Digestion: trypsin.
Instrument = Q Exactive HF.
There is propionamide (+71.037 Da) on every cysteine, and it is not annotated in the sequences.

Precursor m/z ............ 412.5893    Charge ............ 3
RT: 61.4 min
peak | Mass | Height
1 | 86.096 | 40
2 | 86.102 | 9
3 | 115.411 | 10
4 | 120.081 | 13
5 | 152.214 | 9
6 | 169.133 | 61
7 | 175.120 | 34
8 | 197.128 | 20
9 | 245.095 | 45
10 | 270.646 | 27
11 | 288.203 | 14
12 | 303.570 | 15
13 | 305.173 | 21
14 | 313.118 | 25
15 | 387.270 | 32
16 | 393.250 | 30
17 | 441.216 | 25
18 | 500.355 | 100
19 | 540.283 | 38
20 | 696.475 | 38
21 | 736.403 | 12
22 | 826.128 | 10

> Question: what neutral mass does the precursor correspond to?
1234.746 Da, calculated as (m/z − 1.00728) × 3.

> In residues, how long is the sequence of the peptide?
The peptide has 11 residues.

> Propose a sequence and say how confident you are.
VPVPM(ox)PVIVLR, 0.99

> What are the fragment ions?
mz,ion
86.096,immonium L/I
169.133,a2
175.120,y1
197.128,b2
245.095,PM(ox) internal
288.203,y2
387.270,y3
393.250,b4
441.216,PVPM(ox) internal
500.355,y4
540.283,b5
696.475,y6
736.403,b7